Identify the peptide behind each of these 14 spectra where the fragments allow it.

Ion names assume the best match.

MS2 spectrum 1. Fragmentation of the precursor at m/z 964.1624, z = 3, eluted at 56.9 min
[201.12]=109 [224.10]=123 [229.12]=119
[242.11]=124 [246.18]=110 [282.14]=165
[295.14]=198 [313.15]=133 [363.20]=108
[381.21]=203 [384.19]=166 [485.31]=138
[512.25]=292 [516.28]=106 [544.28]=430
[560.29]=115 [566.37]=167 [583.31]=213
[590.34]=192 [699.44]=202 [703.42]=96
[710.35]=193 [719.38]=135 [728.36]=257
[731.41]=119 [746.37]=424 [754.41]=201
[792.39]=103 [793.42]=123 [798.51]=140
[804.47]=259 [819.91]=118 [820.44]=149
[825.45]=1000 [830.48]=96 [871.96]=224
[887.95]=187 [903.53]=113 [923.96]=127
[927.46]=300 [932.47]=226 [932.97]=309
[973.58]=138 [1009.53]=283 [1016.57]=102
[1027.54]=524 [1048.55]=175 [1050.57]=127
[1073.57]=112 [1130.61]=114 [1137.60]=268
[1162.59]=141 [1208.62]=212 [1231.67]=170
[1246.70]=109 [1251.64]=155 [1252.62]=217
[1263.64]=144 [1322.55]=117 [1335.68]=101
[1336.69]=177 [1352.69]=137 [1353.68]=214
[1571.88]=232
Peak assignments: y2 +VK at 246.18 | y5 +GC[+71.0371]L at 590.34 | y6 +L at 703.42 | y7 +T at 804.47 | y8 +V at 903.53 | y9 +M[+15.9949] at 1050.57 | y10 +S at 1137.60 | y11 +N at 1251.64 | y12 +T at 1352.69 | y18++ at 932.47 | b6 at 583.31 | b7 +Y at 746.37 | b10 +PLA at 1027.54 | y4-NH3 at 516.28 | y10-H2O++ at 560.29 | y12-NH3 at 1335.68 | y18-NH3++ at 923.96 | b3-H2O at 282.14 | b7-H2O at 728.36 | b10-H2O at 1009.53 | PGS-H2O internal at 224.10 | PGS internal at 242.11 | APGS internal at 313.15 | PPSV internal at 381.21 | PGSAA internal at 384.19 | PGSAAQ internal at 512.25 | PPSVY internal at 544.28 | y18++ isotope at 932.97 | y12 isotope at 1353.68
ID: TTPPSVYPLAPGSAAQTNSM[+15.9949]VTLGC[+71.0371]LVK (confidence 40%)

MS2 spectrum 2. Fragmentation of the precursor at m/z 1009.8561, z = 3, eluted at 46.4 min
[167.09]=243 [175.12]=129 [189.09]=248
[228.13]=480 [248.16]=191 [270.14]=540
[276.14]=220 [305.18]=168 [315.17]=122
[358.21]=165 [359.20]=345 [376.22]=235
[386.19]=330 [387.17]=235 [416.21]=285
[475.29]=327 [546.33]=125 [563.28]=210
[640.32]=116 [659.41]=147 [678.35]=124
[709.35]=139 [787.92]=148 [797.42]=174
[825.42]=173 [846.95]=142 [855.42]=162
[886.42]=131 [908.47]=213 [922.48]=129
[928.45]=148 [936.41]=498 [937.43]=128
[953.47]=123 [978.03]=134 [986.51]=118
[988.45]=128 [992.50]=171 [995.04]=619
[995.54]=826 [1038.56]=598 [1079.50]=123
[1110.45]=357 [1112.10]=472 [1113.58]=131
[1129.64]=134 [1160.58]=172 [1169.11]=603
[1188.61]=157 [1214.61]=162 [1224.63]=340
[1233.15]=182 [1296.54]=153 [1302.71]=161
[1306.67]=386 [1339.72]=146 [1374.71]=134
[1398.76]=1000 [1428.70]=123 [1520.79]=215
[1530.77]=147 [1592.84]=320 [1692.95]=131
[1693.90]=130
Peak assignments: y2 +TK at 248.16 | y3 +Q at 376.22 | y4 +V at 475.29 | y5 +A at 546.33 | y6 +L at 659.41 | y13 at 1398.76 | y14 +H[+57.0215] at 1592.84 | y18++ at 995.04 | y19++ +S at 1038.56 | y20++ +F at 1112.10 | y21++ +N at 1169.11 | y22++ +Q at 1233.15 | y23++ +F at 1306.67 | b2 +TS at 189.09 | b4 +VQ at 416.21 | b5 +F at 563.28 | y3-H2O at 358.21 | y3-NH3 at 359.20 | y14-H2O++ at 787.92 | y22-NH3++ at 1224.63 | b3-H2O at 270.14 | b15-NH3++ at 855.42 | VQ internal at 228.13 | QF internal at 276.14 | SVQ internal at 315.17 | y18++ isotope at 995.54
ID: TSVQFQNFSPTVVH[+57.0215]PGDLQTQLAVQTK (confidence 90%)
Molecular formula: C134H211N37O43
Monoisotopic mass: 3026.5461 Da
Explained intensity: 59%
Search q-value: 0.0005
Stretches of unproven order: T1-S2, V3-Q4, P10-V13, P15-Q21, T26-K27

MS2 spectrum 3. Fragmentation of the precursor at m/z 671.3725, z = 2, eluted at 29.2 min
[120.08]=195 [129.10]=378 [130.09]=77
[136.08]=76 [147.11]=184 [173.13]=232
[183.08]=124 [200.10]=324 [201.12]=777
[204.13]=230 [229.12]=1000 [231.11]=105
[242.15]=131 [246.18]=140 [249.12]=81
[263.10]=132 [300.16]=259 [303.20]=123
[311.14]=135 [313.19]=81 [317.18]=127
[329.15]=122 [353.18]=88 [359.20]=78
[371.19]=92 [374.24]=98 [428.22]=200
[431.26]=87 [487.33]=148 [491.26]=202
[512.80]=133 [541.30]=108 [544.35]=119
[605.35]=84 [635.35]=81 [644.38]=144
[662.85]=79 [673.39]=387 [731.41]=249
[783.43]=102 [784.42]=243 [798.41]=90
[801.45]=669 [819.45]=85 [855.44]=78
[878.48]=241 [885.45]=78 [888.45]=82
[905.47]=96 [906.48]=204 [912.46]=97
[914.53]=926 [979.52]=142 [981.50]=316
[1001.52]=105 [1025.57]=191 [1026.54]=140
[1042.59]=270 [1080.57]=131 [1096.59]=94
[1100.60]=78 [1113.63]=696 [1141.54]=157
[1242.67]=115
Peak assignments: y1 +K at 147.11 | y2 +V at 246.18 | y3 +Q at 374.24 | y4 +L at 487.33 | y5 +E[+57.0215] at 673.39 | y6 +Q at 801.45 | y7 +L at 914.53 | y8 +Q at 1042.59 | y9 +A at 1113.63 | y10 +E at 1242.67 | b2 +VE at 229.12 | b3 +A at 300.16 | b4 +Q at 428.22 | b5 +L at 541.30 | y1-H2O at 129.10 | y1-NH3 at 130.09 | y6-NH3 at 784.42 | y8-NH3 at 1025.57 | y8-H2O++ at 512.80 | a2 at 201.12 | AQ internal at 200.10 | QL internal at 242.15 | EAQ-H2O internal at 311.14 | AQL internal at 313.19 | EAQ internal at 329.15
ID: VEAQLQE[+57.0215]LQVK (confidence 65%)

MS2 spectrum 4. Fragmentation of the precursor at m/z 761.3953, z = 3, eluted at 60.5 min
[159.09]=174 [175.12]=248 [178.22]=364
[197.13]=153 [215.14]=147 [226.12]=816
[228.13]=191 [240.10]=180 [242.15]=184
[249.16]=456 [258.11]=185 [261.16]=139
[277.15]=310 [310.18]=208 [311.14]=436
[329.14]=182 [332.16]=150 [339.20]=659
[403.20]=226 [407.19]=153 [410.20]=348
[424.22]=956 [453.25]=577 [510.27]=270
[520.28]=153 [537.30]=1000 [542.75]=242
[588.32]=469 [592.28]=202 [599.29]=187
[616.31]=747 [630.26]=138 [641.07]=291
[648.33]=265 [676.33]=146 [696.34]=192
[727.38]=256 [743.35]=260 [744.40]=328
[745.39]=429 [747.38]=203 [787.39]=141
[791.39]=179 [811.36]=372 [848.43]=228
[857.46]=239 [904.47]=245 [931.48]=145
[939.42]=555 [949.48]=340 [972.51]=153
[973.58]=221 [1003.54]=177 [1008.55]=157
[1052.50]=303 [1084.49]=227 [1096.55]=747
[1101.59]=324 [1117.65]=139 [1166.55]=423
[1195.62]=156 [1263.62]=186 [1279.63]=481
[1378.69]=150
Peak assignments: y1 +R at 175.12 | y4 +SFT at 510.27 | y5 +E[+57.0215] at 696.34 | y6 +D at 811.36 | y7 +Q at 939.42 | y8 +L at 1052.50 | y9 +N at 1166.55 | y10 +L at 1279.63 | y11 +V at 1378.69 | b2 +IY at 277.15 | b7 at 791.39 | b8 +L at 904.47 | b9 +V at 1003.54 | a2 at 249.16
ID: IYLTADNLVLNLQDE[+57.0215]SFTR (confidence 70%)

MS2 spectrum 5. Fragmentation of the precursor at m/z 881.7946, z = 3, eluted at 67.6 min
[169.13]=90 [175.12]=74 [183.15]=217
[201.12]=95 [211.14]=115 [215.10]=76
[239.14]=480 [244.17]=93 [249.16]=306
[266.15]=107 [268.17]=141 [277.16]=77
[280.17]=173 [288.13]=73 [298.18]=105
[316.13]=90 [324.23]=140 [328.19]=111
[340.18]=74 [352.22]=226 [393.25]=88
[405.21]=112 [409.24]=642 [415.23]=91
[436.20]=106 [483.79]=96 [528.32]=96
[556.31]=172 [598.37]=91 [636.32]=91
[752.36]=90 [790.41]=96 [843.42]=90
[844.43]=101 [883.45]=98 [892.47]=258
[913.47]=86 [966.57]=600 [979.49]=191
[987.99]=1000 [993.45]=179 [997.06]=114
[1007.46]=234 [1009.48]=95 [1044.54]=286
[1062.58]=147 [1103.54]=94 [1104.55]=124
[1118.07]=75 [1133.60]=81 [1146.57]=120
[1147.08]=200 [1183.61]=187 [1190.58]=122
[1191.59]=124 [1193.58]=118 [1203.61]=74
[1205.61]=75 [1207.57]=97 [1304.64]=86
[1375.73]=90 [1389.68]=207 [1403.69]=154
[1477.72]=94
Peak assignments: y4 at 405.21 | y7 +FAE at 752.36 | y10 +HTL at 1103.54 | y11 +S at 1190.58 | y14 +SSL at 1477.72 | y19++ at 987.99 | y20++ +I at 1044.54 | y21++ +F at 1118.07 | y22++ +G at 1146.57 | b2 +[+27.9949]-IP at 239.14 | b3 +I at 352.22 | b4 +G at 409.24 | b5 +F at 556.31 | y19-NH3++ at 979.49 | a2 at 211.14 | a3 at 324.23 | a5 at 528.32 | PIG internal at 268.17 | PIGF internal at 415.23 | y10 isotope at 1104.55 | y22++ isotope at 1147.08 | y11 isotope at 1191.59
ID: [+27.9949]-IPIGFIPLGETSSLSHTLFAESGNK (confidence 40%)

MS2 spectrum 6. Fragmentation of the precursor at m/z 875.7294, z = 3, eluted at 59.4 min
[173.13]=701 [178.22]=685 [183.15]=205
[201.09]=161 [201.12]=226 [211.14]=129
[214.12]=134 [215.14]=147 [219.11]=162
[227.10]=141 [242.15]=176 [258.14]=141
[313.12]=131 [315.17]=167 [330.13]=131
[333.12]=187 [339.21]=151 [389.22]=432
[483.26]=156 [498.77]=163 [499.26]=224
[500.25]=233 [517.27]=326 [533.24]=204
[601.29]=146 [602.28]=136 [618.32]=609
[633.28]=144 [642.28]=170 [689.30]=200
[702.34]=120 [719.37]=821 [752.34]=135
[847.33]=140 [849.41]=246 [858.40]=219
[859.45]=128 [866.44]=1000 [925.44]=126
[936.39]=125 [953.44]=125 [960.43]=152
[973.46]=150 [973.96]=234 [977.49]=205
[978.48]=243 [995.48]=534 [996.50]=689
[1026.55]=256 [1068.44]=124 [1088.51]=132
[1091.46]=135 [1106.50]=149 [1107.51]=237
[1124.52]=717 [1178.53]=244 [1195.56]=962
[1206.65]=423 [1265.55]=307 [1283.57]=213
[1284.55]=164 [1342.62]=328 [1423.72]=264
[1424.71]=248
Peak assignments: y3 +NQK at 389.22 | y4 +Q at 517.27 | y5 +T at 618.32 | y6 +T at 719.37 | y7 +F at 866.44 | y8 +E at 995.48 | y9 +E at 1124.52 | y10 +A at 1195.56 | y11 +F at 1342.62 | b2 +SL at 201.12 | b3 +N at 315.17 | b4 +W[+31.9898] at 533.24 | b8 at 953.44 | b11 +DNT at 1283.57 | y2-NH3 at 258.14 | y4-H2O at 499.26 | y4-NH3 at 500.25 | y5-NH3 at 601.29 | y6-NH3 at 702.34 | y7-NH3 at 849.41 | y9-H2O at 1106.50 | y9-NH3 at 1107.51 | y10-NH3 at 1178.53 | b6-H2O at 689.30 | b11-H2O at 1265.55 | a2 at 173.13 | a8 at 925.44 | AE internal at 201.09 | FA internal at 219.11 | AEE internal at 330.13 | NW[+31.9898] internal at 333.12
ID: SLNW[+31.9898]SSFVDNTFAEEFTTQNQK (confidence 90%)
Molecular formula: C115H165N29O42
Monoisotopic mass: 2624.1667 Da
Explained intensity: 60%
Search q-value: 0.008
Stretches of unproven order: S1-L2, S5-V8, D9-T11, N20-K22

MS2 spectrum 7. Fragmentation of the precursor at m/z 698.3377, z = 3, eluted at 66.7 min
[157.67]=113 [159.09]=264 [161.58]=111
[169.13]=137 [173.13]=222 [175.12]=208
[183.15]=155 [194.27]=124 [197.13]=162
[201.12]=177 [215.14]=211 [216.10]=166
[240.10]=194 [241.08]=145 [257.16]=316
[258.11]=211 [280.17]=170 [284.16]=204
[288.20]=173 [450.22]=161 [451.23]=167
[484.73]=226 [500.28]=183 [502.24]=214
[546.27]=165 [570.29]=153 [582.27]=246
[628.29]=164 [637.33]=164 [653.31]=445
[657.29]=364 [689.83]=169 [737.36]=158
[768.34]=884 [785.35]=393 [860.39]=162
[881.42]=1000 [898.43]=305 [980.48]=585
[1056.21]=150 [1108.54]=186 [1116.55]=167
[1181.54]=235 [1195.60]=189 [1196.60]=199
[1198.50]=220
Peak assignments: y1 +R at 175.12 | y3 +FE at 451.23 | y4 +M at 582.27 | y5 +A at 653.31 | y6 +D at 768.34 | y7 +L at 881.42 | y8 +V at 980.48 | y9 +Q at 1108.54 | b5 at 657.29 | b6 +Q at 785.35 | b7 +L at 898.43 | a2 at 257.16 | LS-CO internal at 173.13 | LS internal at 201.12 | SQ internal at 216.10 | QE-H2O internal at 240.10 | QE internal at 258.11
ID: [+57.0215]-NLDQEQLSQVLDAMFER (confidence 45%) / NLD[+57.0215]QEQLSQVLDAMFER (confidence 15%) / NLDQE[+57.0215]QLSQVLDAMFER (confidence 10%)

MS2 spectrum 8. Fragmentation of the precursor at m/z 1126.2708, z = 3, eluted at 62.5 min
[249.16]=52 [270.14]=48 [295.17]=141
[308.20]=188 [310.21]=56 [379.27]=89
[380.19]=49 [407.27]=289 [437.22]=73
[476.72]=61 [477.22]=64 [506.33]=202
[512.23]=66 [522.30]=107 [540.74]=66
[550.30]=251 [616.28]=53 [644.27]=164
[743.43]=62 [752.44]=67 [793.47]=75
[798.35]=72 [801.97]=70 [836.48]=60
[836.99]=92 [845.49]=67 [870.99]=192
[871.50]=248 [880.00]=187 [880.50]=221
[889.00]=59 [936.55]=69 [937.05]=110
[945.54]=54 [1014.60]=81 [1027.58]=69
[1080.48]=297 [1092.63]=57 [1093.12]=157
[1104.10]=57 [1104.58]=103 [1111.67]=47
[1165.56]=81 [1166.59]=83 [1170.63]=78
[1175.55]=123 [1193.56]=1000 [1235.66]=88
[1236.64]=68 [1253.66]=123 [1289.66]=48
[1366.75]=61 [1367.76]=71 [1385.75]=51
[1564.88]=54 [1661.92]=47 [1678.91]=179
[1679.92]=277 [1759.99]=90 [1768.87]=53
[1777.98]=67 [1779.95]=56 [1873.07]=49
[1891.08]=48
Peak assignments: nothing assigned
ID: unidentified

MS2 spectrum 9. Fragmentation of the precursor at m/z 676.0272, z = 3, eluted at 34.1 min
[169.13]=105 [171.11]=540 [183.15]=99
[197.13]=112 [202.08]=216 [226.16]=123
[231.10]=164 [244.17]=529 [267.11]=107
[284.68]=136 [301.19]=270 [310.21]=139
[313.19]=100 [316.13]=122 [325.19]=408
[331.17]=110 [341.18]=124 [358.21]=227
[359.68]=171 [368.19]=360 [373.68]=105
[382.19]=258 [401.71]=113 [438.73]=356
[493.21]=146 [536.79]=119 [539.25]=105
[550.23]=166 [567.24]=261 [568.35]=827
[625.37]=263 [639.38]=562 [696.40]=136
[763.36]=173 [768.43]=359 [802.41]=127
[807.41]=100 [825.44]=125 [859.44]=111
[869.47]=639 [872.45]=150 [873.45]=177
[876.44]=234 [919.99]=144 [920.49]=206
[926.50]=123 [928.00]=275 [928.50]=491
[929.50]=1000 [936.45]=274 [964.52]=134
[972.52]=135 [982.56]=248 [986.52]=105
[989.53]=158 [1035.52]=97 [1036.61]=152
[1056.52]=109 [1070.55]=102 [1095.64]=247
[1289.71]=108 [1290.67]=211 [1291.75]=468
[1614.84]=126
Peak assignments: nothing assigned
ID: no reliable match

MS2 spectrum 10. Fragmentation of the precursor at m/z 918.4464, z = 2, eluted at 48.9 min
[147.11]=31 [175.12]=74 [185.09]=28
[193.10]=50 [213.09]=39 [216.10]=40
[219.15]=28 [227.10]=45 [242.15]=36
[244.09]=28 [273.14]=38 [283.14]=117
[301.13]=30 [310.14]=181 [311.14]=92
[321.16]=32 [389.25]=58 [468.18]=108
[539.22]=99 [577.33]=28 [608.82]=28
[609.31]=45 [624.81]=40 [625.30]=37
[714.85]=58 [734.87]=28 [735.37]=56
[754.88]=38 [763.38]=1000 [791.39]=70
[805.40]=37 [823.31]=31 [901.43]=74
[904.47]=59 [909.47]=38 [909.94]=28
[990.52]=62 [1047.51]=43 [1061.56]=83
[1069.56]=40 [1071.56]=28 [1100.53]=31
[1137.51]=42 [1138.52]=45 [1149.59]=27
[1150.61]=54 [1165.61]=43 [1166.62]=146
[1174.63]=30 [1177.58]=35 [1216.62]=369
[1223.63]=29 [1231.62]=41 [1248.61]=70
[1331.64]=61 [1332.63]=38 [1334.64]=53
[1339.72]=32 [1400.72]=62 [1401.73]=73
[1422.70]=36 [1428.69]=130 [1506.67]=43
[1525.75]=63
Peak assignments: y1 +R at 175.12 | y3 +IT at 389.25 | y6 +TED[+57.0215] at 791.39 | y7 +L at 904.47 | y10 +PSQ at 1216.62 | y11 +D at 1331.64 | y12 +P at 1428.69 | y12++ at 714.85 | y13 +P at 1525.75 | y13++ at 763.38 | b2 +FY at 311.14 | a2 at 283.14 | PS internal at 185.09 | PD internal at 213.09 | SQ internal at 216.10 | QL internal at 242.15 | PPD internal at 310.14
ID: FYPPDPSQLTED[+57.0215]ITR (confidence 35%) / FYPPDPSQLTE[+57.0215]DITR (confidence 35%)

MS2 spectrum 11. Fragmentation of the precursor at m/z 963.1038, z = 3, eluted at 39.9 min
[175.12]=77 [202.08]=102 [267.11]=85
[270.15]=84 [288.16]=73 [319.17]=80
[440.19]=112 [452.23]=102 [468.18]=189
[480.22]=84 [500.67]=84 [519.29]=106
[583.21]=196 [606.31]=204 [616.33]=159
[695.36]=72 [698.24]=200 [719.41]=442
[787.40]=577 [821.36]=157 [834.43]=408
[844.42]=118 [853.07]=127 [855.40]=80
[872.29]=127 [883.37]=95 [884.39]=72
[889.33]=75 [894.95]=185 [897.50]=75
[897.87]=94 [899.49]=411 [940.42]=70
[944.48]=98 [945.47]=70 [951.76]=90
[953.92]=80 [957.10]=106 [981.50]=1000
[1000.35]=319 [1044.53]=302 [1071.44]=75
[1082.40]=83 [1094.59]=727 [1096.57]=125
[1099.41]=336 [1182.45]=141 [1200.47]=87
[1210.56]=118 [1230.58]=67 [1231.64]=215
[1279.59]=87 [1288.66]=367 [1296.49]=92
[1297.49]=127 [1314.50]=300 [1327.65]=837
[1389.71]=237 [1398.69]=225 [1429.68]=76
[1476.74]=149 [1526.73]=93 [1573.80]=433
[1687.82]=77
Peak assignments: y1 +R at 175.12 | y3 +SG at 319.17 | y5 +SL at 519.29 | y6 +S at 606.31 | y7 +L at 719.41 | y8 +D at 834.43 | y9 +F at 981.50 | y10 +L at 1094.59 | y11 +H at 1231.64 | y11++ at 616.33 | y12 +G at 1288.66 | y13 +T at 1389.71 | y13++ at 695.36 | y14 +S at 1476.74 | y15 +P at 1573.80 | y15++ at 787.40 | y16 +N at 1687.82 | y16++ at 844.42 | y17++ +T at 894.95 | y18++ +V at 944.48 | y22++ at 1210.56 | y23+++ +H at 853.07 | b2 +SN at 202.08 | b4 +EH at 468.18 | b5 +D at 583.21 | b6 +D at 698.24 | b7 +C[+71.0371] at 872.29 | b8 +Q at 1000.35 | b8++ at 500.67 | b9 +V at 1099.41 | b10 +T at 1200.47 | b11 +N at 1314.50 | b10-H2O at 1182.45 | b11-H2O at 1296.49 | b11-NH3 at 1297.49 | a4 at 440.19 | prec-H2O+++ at 957.10 | EH internal at 267.11 | LSS-H2O internal at 270.15 | LSS internal at 288.16 | PSTGH internal at 480.22
ID: SNEHDDC[+71.0371]QVTNPSTGHLFDLSSLSGR (confidence 90%)
Molecular formula: C118H183N37O46S
Monoisotopic mass: 2886.2839 Da
Explained intensity: 72%
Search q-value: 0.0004
Stretches of unproven order: S1-N2, S22-L23, S24-G25

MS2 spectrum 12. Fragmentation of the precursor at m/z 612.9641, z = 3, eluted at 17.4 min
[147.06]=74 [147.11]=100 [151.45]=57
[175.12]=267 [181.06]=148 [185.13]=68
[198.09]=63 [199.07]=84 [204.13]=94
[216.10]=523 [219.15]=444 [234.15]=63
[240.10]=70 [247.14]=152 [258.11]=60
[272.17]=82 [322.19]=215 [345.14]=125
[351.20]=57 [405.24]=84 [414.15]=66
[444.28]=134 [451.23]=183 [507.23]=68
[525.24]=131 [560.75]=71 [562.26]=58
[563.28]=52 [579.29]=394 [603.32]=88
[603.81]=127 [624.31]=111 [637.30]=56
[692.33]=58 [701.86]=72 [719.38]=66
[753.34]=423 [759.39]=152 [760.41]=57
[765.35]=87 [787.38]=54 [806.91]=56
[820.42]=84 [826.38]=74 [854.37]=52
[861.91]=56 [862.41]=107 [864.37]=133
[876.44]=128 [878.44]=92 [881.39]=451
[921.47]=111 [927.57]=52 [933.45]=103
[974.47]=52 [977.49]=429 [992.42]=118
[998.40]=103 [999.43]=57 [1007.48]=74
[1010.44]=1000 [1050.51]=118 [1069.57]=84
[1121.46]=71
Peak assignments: y1 +K at 147.11 | y2 +S at 234.15 | y4 +PI at 444.28 | y6 +C[+71.0371]T at 719.38 | y7 +T at 820.42 | y8 +T at 921.47 | y9 +E at 1050.51 | b5 at 525.24 | b6 +V at 624.31 | b7 +Y at 787.38 | b5-H2O at 507.23
ID: HATNTVYETTC[+71.0371]TPISK (confidence 40%)

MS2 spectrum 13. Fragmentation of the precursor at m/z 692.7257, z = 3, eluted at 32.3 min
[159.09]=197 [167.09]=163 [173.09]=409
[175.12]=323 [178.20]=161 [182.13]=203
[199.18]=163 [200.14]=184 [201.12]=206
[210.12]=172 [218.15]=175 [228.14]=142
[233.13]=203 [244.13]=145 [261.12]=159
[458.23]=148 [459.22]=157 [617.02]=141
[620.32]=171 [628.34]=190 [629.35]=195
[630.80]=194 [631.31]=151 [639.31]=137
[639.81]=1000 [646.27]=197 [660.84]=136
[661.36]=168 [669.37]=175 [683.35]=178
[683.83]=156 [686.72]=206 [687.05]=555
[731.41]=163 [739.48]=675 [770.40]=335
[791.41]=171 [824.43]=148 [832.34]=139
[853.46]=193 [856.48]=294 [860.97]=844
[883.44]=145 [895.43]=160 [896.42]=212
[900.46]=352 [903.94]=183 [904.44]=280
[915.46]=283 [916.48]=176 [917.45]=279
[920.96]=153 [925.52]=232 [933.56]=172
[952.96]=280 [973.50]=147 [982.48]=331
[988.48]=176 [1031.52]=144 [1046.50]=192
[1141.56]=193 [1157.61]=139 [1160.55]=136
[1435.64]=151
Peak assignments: y1 +R at 175.12 | y6 at 739.48 | y7 +H[+57.0215] at 933.56 | y14++ at 860.97 | y15+++ +K at 617.02 | b2 +QV at 228.14 | b8 at 973.50 | b2-H2O at 210.12 | b11-NH3++ at 660.84 | a2 at 200.14 | prec-H2O+++ at 686.72 | prec-NH3+++ at 687.05
ID: QVKPYVEEGLH[+57.0215]PQIIIR (confidence 40%)

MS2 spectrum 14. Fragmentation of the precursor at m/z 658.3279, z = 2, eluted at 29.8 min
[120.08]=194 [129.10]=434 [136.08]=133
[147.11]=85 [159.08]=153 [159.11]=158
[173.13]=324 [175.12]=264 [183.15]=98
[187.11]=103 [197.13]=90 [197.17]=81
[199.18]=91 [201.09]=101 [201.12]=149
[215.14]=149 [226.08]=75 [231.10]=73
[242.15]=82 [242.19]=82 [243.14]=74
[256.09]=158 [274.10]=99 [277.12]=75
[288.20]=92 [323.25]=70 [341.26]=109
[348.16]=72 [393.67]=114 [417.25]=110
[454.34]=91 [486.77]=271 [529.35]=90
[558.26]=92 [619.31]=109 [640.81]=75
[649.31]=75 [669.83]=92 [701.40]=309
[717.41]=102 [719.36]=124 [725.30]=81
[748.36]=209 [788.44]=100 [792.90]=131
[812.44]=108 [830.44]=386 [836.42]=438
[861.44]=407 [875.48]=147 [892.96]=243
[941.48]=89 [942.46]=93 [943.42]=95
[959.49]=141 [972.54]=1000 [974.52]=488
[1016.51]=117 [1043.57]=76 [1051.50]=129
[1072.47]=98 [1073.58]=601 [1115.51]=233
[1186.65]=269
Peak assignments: y1 +R at 175.12 | y2 +L at 288.20 | y4 +QI at 529.35 | y6 +GD at 701.40 | y7 +E at 830.44 | y8 +E at 959.49 | y8-H2O at 941.48 | y8-NH3 at 942.46 | b2-H2O at 226.08 | a1 at 159.08
ID: [+57.0215]-EGLEEGDQILR (confidence 40%) / E[+57.0215]GLEEGDQILR (confidence 30%)

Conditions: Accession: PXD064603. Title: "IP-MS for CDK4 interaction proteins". Taxonomy: Homo sapiens. Sample conditions: strain: HEK-293T; material: cells; genotype: Flag empty vector; treatment: anti-Flag immunoprecipitation; time: 48 h after transfection; extract: Flag M2-agarose pull-down, SDS-PAGE. Protein cleavage by trypsin. The instrument in this experiment was Orbitrap Fusion Lumos; ions were fragmented by HCD.